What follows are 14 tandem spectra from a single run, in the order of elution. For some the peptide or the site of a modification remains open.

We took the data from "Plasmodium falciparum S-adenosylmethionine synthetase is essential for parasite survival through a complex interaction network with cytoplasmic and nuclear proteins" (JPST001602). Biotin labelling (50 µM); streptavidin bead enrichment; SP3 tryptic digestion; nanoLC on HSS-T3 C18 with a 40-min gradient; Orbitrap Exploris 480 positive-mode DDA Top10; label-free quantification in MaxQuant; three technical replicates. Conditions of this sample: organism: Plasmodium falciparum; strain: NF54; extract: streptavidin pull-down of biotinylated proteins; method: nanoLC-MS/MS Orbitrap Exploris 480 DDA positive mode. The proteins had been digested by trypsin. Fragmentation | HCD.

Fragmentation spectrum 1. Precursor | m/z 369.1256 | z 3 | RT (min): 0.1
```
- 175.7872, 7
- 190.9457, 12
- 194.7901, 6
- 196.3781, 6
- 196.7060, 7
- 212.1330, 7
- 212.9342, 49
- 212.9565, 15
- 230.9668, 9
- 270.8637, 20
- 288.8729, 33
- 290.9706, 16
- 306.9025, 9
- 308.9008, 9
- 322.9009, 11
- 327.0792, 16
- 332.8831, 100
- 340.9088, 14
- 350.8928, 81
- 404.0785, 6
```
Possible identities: unidentified

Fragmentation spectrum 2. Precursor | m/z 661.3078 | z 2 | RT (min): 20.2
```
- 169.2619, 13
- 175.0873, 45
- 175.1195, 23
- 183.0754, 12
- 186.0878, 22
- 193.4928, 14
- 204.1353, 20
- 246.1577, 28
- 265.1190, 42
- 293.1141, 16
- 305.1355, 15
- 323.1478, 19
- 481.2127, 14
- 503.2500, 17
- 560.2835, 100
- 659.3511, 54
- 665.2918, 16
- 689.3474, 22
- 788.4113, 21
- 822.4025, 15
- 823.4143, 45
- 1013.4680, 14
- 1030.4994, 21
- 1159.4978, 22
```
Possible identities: no reliable match

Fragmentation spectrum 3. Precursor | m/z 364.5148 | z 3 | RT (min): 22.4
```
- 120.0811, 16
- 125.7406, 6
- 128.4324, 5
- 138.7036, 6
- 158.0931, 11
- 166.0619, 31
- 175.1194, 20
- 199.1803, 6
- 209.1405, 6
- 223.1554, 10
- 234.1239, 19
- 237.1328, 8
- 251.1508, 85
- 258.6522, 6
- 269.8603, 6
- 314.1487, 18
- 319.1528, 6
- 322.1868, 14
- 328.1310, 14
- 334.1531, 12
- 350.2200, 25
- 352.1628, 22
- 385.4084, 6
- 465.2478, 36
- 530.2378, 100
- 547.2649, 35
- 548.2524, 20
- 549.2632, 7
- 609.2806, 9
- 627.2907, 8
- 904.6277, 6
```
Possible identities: no reliable match

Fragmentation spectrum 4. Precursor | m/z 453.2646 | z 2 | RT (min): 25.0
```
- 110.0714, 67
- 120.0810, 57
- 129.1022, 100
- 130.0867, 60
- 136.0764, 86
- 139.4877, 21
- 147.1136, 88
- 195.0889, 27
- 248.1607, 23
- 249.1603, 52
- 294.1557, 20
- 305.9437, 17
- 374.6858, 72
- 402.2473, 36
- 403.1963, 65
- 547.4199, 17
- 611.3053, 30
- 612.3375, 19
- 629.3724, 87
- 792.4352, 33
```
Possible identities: no reliable match

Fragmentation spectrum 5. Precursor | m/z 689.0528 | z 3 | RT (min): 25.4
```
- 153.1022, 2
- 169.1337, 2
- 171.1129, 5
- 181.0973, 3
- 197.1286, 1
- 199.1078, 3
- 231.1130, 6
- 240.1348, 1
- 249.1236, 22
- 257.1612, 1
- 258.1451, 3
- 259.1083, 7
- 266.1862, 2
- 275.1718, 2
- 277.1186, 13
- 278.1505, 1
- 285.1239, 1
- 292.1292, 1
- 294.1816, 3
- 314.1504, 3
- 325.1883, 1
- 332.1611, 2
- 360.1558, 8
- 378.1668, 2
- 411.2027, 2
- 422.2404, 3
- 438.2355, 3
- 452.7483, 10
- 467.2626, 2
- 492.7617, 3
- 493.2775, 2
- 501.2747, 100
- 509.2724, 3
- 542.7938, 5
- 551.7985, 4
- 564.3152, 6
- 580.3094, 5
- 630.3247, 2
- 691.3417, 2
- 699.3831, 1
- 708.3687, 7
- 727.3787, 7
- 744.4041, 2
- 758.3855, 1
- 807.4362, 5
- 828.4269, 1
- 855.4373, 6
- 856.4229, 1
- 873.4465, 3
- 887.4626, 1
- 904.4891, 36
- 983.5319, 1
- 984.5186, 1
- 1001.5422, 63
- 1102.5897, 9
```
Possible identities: none found
Several fragments fit a peptide of similar m/z: EFTPPVQAAYQK (2+, m/z 689.85): 275.17 y2; 277.12 b2; 378.17 b3; 438.24 y3; 509.27 y4; 580.31 y5; 708.37 y6; 807.44 y7; 904.49 y8; 1001.54 y9; 1102.59 y10

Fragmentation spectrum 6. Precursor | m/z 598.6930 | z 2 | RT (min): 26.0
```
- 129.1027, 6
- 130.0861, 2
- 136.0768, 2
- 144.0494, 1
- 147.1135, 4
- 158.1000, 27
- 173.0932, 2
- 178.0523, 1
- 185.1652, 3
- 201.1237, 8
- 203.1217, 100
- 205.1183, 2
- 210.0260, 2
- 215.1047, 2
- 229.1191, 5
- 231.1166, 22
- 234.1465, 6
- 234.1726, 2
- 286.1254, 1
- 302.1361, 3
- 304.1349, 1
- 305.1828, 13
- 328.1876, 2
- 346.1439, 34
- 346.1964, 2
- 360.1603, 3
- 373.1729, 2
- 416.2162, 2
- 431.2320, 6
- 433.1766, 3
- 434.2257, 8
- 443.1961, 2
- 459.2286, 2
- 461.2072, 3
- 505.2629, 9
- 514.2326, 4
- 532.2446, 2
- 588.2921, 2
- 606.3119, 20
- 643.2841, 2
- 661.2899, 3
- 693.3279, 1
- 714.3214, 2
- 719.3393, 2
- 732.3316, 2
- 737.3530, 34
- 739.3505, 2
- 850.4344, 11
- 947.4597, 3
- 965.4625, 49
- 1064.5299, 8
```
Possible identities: none found
Several fragments fit a peptide of similar m/z: MVDIMTAEASK (2+, m/z 598.29): 147.11 y1; 231.12 b2; 234.15 y2; 305.18 y3; 346.14 b3; 434.23 y4; 459.23 b4; 505.26 y5; 606.31 y6; 737.35 y7; 850.43 y8; 965.46 y9; 1064.53 y10

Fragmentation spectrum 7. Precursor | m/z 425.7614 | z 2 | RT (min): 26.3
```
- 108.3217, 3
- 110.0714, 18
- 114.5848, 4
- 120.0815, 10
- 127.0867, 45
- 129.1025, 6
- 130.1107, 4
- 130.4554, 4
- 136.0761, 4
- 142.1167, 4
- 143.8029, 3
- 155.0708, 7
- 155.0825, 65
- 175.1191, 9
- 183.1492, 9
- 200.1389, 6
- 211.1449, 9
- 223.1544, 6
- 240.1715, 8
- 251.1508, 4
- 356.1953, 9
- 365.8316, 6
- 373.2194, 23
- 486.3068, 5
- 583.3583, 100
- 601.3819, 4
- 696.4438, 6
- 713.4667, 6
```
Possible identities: none found

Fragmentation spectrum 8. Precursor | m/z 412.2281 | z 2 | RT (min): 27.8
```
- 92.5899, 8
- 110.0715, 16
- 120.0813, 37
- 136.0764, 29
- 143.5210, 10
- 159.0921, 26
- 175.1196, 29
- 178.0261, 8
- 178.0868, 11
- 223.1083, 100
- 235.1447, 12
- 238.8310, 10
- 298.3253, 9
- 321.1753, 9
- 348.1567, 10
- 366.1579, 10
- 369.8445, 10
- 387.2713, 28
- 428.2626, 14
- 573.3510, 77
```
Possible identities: unidentified

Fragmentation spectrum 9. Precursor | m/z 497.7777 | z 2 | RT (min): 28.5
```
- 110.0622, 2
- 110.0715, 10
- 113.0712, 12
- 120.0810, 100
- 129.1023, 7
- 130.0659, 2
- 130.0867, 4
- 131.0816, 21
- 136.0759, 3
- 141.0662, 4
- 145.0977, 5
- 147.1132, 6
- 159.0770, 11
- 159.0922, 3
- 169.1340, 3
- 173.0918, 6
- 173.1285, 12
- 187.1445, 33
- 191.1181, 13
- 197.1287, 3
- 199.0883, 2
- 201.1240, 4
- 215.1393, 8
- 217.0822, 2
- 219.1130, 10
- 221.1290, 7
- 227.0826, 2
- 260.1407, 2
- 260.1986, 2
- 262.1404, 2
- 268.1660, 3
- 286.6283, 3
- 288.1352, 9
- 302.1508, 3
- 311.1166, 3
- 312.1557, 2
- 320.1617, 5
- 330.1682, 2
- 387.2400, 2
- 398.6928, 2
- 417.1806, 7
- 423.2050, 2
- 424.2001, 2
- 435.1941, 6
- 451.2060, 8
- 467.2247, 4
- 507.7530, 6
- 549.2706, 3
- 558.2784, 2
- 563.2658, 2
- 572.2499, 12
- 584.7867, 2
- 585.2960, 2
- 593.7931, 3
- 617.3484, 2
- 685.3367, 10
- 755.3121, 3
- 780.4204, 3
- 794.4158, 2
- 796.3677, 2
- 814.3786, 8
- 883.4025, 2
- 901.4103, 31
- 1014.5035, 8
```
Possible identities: {"LTYDIELK": "weak, 55%"}
Fragment ions: 147.11 y1; 260.20 y2; 617.35 y5; 780.42 y6; 215.14 b2; 129.10 y1-H2O; 130.09 y1-NH3; 197.13 b2-H2O; 187.14 a2; 136.08 imm(Y)

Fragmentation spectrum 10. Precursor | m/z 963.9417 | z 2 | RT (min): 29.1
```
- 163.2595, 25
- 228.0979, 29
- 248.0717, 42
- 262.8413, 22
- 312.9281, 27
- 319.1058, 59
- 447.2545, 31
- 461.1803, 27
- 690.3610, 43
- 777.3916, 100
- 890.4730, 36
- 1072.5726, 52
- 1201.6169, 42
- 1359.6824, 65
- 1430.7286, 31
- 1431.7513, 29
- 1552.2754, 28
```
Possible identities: {"TC(+57.02)GSDENTATLAKDKC(+57.02)R": "weak, 55%"}
Fragment ions: 777.39 y6; 890.47 y7; 319.11 b3

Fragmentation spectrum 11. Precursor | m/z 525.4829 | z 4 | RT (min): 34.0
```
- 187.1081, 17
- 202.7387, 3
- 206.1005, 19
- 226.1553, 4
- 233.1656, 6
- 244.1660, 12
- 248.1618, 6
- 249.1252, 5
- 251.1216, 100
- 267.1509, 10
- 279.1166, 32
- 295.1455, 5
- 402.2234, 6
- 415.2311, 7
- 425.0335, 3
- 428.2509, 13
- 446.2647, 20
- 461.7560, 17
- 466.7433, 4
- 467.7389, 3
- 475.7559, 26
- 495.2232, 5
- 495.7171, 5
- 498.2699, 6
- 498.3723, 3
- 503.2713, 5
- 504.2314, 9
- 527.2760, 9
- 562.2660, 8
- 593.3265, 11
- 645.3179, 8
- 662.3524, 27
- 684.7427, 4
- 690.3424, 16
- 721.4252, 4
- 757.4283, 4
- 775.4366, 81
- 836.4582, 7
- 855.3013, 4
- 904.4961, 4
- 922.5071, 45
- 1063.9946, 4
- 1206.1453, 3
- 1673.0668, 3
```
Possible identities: none found

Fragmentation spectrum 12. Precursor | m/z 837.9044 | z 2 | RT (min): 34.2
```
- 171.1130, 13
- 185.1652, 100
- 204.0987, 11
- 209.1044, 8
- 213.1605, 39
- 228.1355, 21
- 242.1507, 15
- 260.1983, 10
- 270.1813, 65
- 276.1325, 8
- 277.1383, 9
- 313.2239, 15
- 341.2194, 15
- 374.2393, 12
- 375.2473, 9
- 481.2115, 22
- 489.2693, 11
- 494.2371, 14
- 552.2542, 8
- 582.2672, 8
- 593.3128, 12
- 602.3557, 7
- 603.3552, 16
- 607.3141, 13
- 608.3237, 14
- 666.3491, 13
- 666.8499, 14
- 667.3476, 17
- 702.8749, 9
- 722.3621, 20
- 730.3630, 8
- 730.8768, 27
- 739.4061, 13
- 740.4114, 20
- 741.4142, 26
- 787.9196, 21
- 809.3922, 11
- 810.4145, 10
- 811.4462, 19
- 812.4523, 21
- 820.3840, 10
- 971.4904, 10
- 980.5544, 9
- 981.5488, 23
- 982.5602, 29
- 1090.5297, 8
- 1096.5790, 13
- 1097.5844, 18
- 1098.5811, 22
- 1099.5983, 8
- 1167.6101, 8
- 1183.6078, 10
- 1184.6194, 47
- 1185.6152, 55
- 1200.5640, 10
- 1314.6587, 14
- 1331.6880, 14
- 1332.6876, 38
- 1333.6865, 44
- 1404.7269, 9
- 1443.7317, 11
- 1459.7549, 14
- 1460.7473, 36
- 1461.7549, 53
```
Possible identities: no confident match

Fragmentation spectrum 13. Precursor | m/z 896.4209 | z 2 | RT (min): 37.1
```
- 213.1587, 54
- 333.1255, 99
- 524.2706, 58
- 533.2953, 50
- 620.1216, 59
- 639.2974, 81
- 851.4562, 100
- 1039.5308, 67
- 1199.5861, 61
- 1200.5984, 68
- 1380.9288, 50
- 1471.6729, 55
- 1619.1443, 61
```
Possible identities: {"SMNIM(+15.99)NSFLVDTFEK": "strong, 90%"}
Fragment ions: 524.27 y4; 639.30 y5; 851.46 y7; 1199.59 y10; 333.13 b3; 213.16 int. LV; 1200.60 y10 iso1

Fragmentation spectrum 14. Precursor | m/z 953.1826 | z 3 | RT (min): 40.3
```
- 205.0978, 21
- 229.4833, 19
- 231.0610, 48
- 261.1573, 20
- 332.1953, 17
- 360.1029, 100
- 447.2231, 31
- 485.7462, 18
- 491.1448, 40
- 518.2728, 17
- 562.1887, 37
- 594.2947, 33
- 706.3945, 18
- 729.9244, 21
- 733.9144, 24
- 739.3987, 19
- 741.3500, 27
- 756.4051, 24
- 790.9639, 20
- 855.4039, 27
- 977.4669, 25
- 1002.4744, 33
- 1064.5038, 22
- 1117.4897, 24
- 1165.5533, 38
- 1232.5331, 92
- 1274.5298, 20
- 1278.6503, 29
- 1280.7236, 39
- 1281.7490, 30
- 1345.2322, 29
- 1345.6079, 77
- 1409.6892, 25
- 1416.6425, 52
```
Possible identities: no reliable match